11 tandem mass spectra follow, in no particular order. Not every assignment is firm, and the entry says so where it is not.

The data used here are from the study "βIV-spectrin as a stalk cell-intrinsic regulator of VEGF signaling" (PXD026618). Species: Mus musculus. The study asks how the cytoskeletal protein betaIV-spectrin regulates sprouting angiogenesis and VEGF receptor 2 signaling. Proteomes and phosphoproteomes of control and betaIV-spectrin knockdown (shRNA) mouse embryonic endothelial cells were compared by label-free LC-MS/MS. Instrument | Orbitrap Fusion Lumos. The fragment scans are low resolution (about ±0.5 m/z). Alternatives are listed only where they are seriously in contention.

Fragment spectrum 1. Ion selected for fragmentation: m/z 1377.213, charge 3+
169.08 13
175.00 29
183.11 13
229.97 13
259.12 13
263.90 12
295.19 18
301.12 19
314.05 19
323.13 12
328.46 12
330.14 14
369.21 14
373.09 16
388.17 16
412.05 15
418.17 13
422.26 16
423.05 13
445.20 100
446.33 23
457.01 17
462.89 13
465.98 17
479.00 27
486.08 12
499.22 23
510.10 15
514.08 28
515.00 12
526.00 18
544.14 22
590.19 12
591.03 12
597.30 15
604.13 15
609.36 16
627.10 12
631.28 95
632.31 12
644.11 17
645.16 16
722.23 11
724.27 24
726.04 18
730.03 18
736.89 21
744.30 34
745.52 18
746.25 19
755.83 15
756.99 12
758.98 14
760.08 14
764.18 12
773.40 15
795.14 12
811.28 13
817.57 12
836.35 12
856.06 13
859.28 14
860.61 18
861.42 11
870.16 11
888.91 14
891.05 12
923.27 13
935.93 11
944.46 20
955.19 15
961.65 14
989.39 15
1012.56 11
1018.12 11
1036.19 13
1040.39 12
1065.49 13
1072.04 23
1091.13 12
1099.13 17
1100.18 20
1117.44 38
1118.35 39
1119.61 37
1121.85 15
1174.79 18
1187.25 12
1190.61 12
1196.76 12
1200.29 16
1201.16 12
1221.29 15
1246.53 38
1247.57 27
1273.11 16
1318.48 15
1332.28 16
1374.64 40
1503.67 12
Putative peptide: no confident match

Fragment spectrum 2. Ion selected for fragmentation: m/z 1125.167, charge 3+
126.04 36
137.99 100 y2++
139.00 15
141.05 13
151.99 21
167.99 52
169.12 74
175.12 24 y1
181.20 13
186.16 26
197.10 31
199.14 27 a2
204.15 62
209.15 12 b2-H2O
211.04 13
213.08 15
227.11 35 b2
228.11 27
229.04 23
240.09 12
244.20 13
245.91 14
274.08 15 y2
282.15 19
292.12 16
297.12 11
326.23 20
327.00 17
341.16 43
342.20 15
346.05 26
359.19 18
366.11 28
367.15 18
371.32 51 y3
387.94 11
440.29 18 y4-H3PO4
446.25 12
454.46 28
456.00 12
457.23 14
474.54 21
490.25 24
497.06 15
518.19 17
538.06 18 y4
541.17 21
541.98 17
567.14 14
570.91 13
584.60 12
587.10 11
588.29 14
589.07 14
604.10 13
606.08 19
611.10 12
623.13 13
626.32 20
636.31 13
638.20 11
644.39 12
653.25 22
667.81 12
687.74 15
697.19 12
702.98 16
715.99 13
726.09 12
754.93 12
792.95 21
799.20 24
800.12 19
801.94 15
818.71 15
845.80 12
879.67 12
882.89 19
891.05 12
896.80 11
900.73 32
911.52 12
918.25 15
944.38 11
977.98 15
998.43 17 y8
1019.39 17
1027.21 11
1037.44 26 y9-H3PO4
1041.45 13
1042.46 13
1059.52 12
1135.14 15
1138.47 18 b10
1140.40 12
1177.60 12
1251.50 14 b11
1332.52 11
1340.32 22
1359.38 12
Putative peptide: EPLPVEQDDDIEVIVDETSDHTEETS(ph)PVR
Match confidence: very likely
Not ruled out: none
Calculated monoisotopic mass: 3372.4770 Da; Bonds covered: 8 of 28; Residues whose order the peaks leave open: E1-P2, L3-D10, E12-H21, T22-T25

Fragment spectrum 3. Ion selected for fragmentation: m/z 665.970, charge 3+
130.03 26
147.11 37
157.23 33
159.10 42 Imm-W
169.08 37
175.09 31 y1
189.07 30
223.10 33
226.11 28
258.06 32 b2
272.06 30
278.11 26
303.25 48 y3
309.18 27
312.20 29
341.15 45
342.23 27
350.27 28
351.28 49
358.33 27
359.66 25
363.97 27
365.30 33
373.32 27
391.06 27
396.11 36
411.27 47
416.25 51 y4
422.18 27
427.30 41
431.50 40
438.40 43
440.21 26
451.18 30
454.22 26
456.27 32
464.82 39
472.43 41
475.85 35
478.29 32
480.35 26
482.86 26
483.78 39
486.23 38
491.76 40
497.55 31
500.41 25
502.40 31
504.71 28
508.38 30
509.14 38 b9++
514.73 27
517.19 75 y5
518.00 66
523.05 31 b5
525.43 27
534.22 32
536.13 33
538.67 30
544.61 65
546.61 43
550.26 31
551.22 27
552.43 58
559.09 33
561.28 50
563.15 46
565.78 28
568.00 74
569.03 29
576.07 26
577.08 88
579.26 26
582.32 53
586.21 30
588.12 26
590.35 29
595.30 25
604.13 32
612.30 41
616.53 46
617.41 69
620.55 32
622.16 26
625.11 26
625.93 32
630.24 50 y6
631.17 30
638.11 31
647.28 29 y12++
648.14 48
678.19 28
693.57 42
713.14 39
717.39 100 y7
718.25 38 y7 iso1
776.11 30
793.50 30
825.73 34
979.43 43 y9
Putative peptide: WAAHGT(ph)SPEDFSLTLGAR
Match confidence: toss-up
Not ruled out: WAAHGTS(ph)PEDFSLTLGAR [toss-up]
The site of the modification is ambiguous.

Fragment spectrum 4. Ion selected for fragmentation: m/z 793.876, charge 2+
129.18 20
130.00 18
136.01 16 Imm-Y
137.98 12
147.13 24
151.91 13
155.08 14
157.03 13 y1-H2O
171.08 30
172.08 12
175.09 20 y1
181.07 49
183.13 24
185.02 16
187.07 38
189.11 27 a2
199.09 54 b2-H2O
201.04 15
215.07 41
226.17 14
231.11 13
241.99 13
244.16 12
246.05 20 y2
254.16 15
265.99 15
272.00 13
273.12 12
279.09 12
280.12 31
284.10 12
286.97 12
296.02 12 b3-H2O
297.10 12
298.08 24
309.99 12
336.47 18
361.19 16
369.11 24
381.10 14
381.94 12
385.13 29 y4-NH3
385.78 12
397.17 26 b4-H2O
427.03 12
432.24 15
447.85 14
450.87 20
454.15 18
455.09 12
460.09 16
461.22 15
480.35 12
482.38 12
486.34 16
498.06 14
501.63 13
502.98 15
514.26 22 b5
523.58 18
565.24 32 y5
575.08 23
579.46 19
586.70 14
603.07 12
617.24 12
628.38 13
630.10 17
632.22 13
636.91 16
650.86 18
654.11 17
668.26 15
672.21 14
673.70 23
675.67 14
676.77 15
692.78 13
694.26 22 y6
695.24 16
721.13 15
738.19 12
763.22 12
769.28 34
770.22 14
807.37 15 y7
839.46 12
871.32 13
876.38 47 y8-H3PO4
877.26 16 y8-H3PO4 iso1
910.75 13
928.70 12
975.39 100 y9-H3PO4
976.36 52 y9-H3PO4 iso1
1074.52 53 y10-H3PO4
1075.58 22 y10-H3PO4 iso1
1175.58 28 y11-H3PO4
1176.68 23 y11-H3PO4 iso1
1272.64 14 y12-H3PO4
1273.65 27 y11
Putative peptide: SEPTVVS(ph)LEYGVAR
Match confidence: near certain
Not ruled out: none
Calculated monoisotopic mass: 1585.7389 Da; Bonds covered: 7 of 13; Residues whose order the peaks leave open: S1-P3, T4-V5, V6-S7, Y10-V12

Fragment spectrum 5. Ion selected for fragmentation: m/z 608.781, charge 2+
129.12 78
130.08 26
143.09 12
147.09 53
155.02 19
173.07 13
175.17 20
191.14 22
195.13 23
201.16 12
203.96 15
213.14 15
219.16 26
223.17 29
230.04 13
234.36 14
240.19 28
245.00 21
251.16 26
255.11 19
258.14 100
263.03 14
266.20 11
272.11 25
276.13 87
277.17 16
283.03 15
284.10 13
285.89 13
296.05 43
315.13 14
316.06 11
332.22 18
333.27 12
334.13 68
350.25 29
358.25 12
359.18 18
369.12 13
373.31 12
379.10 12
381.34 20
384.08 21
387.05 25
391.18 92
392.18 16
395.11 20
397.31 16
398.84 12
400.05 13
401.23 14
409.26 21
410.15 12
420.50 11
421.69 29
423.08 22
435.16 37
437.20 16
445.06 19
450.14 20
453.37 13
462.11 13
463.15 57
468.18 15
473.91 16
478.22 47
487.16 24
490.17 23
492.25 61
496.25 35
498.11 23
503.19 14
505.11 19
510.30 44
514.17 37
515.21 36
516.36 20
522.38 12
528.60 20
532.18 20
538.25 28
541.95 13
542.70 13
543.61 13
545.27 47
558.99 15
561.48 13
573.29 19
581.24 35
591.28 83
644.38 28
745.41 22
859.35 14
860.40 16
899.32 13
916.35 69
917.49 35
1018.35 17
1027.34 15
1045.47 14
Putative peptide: none found

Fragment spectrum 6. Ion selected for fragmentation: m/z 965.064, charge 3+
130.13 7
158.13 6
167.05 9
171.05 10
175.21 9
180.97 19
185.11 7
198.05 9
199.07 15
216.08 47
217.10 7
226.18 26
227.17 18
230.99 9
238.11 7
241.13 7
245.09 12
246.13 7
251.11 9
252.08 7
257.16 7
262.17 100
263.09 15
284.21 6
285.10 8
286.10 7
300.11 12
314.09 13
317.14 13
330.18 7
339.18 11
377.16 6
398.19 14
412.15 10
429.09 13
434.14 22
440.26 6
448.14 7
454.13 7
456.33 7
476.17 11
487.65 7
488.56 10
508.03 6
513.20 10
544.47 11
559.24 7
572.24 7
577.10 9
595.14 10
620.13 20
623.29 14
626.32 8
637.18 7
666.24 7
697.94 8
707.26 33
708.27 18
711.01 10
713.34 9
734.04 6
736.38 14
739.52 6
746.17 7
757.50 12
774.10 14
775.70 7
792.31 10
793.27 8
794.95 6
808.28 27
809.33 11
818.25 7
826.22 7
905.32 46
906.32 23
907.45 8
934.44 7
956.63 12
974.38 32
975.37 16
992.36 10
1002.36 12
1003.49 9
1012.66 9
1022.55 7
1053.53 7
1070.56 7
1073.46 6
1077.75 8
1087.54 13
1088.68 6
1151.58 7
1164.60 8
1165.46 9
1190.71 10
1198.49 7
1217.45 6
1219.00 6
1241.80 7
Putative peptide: unknown

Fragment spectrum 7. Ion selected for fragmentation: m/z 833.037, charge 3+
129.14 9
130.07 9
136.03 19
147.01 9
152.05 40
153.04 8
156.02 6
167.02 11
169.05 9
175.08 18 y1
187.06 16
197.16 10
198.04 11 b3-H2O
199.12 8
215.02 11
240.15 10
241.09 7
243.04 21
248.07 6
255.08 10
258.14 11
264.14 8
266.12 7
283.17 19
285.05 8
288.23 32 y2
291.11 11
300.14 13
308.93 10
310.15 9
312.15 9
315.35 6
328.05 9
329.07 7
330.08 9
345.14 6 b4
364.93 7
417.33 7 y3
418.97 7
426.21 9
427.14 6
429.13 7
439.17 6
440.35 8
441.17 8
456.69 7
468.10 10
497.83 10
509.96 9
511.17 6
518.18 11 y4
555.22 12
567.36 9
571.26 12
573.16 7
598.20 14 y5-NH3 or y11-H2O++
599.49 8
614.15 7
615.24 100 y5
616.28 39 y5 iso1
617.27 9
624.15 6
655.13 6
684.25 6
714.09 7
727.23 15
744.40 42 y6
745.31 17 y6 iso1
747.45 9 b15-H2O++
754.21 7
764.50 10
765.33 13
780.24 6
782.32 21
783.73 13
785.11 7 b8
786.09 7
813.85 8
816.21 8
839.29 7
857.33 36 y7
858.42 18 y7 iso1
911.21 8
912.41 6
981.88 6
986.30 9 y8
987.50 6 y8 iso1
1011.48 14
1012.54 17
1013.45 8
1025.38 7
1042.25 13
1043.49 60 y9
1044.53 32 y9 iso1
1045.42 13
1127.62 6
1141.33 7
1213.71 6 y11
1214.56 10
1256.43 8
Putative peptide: GSAEGT(ph)SDLEQEGLGEIEPTEIR
Match confidence: toss-up
Not ruled out: GSAEGTS(ph)DLEQEGLGEIEPTEIR [toss-up]
The site of the modification is ambiguous.

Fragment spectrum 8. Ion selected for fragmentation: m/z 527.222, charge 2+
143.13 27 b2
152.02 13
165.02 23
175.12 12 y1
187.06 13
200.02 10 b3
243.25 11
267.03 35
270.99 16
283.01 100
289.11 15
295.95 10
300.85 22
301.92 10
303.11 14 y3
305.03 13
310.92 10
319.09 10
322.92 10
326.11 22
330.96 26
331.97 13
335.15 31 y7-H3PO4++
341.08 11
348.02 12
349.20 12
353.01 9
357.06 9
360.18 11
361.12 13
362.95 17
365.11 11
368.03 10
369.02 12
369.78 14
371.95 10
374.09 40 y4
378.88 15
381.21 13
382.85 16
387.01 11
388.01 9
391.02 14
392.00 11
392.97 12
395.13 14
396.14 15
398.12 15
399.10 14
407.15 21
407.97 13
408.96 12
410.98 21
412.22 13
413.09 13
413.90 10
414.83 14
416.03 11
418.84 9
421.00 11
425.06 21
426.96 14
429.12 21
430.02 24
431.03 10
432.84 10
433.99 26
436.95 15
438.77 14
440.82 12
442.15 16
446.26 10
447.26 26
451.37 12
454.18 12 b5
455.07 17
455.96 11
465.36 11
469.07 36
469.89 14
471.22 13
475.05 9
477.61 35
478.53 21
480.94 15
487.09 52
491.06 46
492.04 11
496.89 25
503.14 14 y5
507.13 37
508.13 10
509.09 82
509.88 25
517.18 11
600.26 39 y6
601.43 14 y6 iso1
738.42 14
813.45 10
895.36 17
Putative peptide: AAGSS(ph)PEAGAR
Match confidence: likely
Not ruled out: AAGS(ph)SPEAGAR [long shot]
The site of the modification is ambiguous.

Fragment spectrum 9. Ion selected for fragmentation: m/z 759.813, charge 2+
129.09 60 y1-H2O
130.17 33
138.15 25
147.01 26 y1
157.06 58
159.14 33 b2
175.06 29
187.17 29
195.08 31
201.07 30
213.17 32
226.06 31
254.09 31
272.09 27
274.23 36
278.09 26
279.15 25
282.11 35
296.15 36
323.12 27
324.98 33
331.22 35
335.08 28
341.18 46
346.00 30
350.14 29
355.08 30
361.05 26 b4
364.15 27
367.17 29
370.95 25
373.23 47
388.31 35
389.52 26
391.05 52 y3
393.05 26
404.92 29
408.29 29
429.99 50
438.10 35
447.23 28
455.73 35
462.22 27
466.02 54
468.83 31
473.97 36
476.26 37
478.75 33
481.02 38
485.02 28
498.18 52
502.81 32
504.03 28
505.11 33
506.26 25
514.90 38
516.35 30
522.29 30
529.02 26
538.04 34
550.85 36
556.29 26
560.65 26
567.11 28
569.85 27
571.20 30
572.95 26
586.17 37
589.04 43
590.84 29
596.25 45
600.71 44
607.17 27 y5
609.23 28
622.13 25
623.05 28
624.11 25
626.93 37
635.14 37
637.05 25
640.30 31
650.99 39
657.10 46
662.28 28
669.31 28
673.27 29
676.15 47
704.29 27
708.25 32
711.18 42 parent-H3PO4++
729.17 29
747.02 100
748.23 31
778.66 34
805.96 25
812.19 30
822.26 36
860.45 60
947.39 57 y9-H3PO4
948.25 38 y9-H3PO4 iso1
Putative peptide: ASSDLS(ph)IASSEEDK
Match confidence: toss-up
Not ruled out: ASSDLSIAS(ph)SEEDK [long shot]; ASSDLSIASS(ph)EEDK [long shot]
The site of the modification is ambiguous.

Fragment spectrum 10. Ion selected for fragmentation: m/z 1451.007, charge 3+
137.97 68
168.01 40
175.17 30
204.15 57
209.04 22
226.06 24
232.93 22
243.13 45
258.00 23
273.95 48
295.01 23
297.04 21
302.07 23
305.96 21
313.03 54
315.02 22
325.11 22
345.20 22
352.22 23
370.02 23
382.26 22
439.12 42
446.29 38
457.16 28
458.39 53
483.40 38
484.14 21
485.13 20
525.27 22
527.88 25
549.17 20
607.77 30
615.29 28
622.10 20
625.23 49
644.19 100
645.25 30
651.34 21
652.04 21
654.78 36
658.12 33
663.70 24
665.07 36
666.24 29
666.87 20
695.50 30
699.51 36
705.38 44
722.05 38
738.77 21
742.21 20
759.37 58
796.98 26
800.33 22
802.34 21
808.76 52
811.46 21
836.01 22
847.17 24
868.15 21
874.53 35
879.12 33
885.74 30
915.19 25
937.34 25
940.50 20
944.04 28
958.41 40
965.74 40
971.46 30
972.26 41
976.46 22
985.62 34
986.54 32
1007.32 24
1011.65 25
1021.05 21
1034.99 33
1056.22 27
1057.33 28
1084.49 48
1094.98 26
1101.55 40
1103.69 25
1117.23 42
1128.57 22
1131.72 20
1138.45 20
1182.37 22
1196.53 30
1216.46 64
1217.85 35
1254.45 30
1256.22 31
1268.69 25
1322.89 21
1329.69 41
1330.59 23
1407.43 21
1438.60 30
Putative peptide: unassigned

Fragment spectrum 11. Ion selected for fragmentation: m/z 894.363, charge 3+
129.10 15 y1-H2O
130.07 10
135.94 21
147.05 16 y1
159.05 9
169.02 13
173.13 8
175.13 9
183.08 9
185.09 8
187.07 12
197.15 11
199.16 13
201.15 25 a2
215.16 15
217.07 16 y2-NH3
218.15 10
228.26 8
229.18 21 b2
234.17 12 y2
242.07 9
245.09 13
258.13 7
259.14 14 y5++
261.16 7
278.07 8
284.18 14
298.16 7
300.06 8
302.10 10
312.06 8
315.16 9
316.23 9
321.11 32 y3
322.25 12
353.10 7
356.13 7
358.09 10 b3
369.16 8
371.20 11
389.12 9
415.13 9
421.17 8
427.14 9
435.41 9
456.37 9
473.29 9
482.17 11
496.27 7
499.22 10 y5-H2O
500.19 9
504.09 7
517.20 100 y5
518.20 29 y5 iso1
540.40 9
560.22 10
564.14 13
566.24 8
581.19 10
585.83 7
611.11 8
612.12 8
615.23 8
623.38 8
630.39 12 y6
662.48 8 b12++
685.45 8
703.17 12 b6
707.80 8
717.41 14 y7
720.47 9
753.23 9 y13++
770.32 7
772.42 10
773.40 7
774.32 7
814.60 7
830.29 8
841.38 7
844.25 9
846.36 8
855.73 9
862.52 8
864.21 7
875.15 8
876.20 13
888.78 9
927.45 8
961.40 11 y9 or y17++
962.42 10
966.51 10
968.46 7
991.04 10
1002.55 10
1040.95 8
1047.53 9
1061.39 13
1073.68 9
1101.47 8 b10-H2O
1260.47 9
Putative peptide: VEEEDTGDPFGFDS(ph)DDESLPVSSK
Match confidence: near certain
Not ruled out: none
Calculated monoisotopic mass: 2680.0589 Da; Bonds covered: 11 of 23; Residues whose order the peaks leave open: V1-E2, E4-T6, G7-G11, D13-E17, P20-V21